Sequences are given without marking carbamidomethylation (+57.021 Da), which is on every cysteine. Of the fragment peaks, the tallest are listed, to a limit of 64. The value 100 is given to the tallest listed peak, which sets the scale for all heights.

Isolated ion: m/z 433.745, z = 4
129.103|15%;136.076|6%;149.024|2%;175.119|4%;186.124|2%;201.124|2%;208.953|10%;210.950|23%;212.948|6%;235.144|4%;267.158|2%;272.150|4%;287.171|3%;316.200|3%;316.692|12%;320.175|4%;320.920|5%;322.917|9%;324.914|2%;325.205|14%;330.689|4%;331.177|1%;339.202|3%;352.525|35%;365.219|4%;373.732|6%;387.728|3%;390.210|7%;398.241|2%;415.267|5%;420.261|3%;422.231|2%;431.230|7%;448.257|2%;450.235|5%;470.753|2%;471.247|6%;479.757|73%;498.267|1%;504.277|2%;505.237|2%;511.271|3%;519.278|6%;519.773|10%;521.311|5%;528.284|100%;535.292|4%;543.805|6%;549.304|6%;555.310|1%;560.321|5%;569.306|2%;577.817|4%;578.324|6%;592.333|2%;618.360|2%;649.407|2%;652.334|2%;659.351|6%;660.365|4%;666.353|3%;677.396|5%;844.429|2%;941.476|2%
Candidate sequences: {"KTGKYVPPSLRDGASR": "very high"}
Molecular formula: C75H126N24O23; Theoretical neutral mass: 1730.9428 Da; Protein match: Eukaryotic translation initiation factor 3 subunit G (EIF3G, O75821); Protein positions: 209-224; Taxon: Homo sapiens; Precursor neutral mass: 1730.951 Da; Order not shown by the fragments: T2-G3, S9-L10, G13-S15
Ion assignments: [(136.08, "imm Y"), (175.12, "y1"), (186.12, "int. GK"), (201.12, "int. SL"), (287.17, "b3"), (320.18, "y9(3+)"), (330.69, "b6-NH3(2+)"), (331.18, "y6(2+)"), (339.20, "b6(2+)"), (352.53, "y10(3+)"), (387.73, "b7(2+)"), (390.21, "y4"), (398.24, "b4-NH3"), (415.27, "b4"), (422.23, "y8-H2O(2+)"), (431.23, "y8(2+)"), (448.26, "b12(3+)"), (450.24, "int. TGKY"), (470.75, "y9-H2O(2+)"), (471.25, "y9-NH3(2+)"), (479.76, "y9(2+)"), (505.24, "y5"), (519.28, "y10-H2O(2+)"), (519.77, "y10-NH3(2+)"), (528.28, "y10(2+)"), (535.29, "y15(3+)"), (560.32, "b5-H2O"), (569.31, "y11-NH3(2+)"), (577.82, "y11(2+)"), (578.32, "b5"), (649.41, "a6"), (659.35, "y12(2+)"), (660.37, "b6-NH3"), (666.35, "int. PPSLRD"), (677.40, "b6"), (844.43, "y8-NH3"), (941.48, "y9-NH3")]

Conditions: The sample derives from Homo sapiens. Spectra were acquired by HCD fragmentation.